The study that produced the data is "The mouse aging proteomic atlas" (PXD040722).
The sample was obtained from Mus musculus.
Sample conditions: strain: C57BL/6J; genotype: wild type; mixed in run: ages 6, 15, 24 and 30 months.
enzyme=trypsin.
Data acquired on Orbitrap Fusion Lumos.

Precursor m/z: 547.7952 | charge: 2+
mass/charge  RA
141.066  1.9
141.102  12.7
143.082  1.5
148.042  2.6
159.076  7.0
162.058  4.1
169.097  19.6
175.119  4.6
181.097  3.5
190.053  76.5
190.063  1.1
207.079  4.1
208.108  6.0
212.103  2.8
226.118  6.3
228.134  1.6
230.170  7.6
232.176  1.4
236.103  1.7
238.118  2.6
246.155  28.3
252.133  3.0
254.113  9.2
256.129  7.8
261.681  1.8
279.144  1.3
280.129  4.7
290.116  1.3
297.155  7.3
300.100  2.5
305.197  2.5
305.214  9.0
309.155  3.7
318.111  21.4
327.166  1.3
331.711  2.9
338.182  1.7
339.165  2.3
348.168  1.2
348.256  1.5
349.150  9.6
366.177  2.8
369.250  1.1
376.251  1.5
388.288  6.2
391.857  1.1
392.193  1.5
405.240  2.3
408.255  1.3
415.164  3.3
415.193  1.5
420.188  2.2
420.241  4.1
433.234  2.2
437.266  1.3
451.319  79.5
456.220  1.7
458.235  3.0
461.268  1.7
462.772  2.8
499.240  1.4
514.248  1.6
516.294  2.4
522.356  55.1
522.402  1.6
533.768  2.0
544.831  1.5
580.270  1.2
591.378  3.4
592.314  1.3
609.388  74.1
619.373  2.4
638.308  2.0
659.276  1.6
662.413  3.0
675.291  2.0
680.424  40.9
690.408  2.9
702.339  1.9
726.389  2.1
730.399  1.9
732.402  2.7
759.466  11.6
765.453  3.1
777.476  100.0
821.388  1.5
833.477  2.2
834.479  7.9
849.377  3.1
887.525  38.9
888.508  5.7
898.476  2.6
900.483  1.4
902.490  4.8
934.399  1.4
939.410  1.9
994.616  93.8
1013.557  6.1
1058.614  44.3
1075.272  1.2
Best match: [+42.0106]-M[+15.9949]QPASAK[+304.2071] [99%]
Modified residues: acetylation on the N-terminus, oxidation on M1 and a TMTpro tag on K7; Formula: C40[13C]7H80N10[15N]2O15S; Theoretical neutral mass: 1093.5762 Da; Precursor mass error: -0.4 ppm; Source protein: Prostaglandin E synthase 3 (Ptges3, Q9R0Q7); Location: 1-7; Order not shown by the fragments: none
Ions assigned: {"141.066": "int. AS-H2O", "141.102": "int. PA-CO", "159.076": "int. AS", "162.058": "a1", "169.097": "int. PA", "190.053": "b1", "226.118": "int. QP", "238.118": "int. PAS-H2O", "254.113": "b2-CH4SO", "256.129": "int. PAS", "290.116": "a2", "297.155": "int. QPA", "300.100": "b2-H2O", "305.214": "whole tag", "318.111": "b2", "327.166": "int. PASA", "331.711": "y4-H2O++", "415.164": "b3", "451.319": "y1", "522.356": "y2", "580.270": "b6-CH4SO", "591.378": "y3-H2O", "609.388": "y3", "662.413": "y4-H2O", "680.424": "y4", "759.466": "y5-H2O", "777.476": "y5", "887.525": "y6-H2O", "888.508": "y6-NH3"}